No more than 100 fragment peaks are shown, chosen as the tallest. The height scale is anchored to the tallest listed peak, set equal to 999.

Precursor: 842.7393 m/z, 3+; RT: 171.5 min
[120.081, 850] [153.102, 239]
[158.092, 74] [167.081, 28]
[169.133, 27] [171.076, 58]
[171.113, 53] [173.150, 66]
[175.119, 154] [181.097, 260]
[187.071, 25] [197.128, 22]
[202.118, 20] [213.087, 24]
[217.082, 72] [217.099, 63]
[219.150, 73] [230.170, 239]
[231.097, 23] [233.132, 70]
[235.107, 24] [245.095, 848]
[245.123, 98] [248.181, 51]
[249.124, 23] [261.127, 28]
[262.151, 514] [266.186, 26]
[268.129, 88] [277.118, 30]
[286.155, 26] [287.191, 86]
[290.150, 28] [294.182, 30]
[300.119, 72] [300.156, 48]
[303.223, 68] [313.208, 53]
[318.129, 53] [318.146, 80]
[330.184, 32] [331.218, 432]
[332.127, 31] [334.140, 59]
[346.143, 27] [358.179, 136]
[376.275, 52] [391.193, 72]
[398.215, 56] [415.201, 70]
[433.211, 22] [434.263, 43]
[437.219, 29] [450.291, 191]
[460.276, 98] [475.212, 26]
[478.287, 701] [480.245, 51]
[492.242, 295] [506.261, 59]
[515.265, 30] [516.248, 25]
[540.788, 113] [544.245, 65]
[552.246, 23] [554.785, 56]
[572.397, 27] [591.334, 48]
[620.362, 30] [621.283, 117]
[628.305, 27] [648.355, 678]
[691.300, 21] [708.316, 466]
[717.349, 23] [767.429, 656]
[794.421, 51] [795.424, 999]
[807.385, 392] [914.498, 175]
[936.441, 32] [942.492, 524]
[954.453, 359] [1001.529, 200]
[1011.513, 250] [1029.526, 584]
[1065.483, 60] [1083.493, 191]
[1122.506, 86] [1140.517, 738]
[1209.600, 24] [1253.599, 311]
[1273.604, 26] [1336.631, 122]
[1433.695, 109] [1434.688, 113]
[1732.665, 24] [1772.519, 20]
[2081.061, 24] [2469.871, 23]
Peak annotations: 175.119 (y1), 262.151 (y2), 391.193 (y3), 492.242 (y4), 621.283 (y5), 708.316 (y6), 807.385 (y7), 954.453 (y8), 1083.493 (y9), 1140.517 (y10), 1253.599 (y11), 331.218 (b1), 478.287 (b2), 591.334 (b3), 648.355 (b4), 795.424 (b5), 942.492 (b6), 1029.526 (b7), 1273.604 (b9), 158.092 (y1-NH3), 245.123 (y2-NH3), 475.212 (y4-NH3), 936.441 (y8-H2O), 1065.483 (y9-H2O), 1122.506 (y10-H2O), 1336.631 (y12-CH4SO), 1433.695 (y13-CH4SO), 460.276 (b2-H2O), 1011.513 (b7-H2O), 303.223 (a1), 450.291 (a2), 620.362 (a4), 767.429 (a5), 914.498 (a6), 1001.529 (a7), 171.076 (internal-P(+15.99)G), 171.113 (internal-LG), 187.071 (internal-GE), 213.087 (internal-ET-H2O), 217.082 (internal-SE), 217.099 (internal-PM(+15.99)-CO), 231.097 (internal-ET), 233.132 (internal-M(+15.99)L-CO), 235.107 (internal-FS), 245.095 (internal-PM(+15.99)), 249.124 (internal-EF-CO), 261.127 (internal-M(+15.99)L), 277.118 (internal-EF), 300.119 (internal-SET-H2O), 300.156 (internal-LGE), 318.129 (internal-SET), 318.146 (internal-FP(+15.99)G), 332.127 (internal-SPM(+15.99)), 334.140 (internal-GEF), 358.179 (internal-PM(+15.99)L), 415.201 (internal-PM(+15.99)LG), 433.211 (internal-GEFV), 544.245 (internal-PM(+15.99)LGE), 552.246 (internal-P(+15.99)GFFS), 120.081 (F immonium), 230.170 (intact tag), 1434.688 (y13-CH4SO iso1)
Best hit: (+229.16)-TFP(+15.99)GFFSPM(+15.99)LGEFVSETESR
How sure: 80%
Other possibilities: (+229.16)-TFP(+15.99)GFFSP(+15.99)MLGEFVSETESR, 10%
The site of the modification is ambiguous.
Protein: Fibrinogen alpha chain (FGA, P02671); Organism: Homo sapiens

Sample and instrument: The material is from Homo sapiens. Recorded for this sample: material: lung tissue; clinical group: never-smoker lung adenocarcinoma without EGFR or ALK alteration; extract: tryptic peptides, high-pH reversed-phase fraction, global proteome; fraction: 6. The protease used was trypsin. Acquisition details: instrument Q Exactive, fragmentation HCD.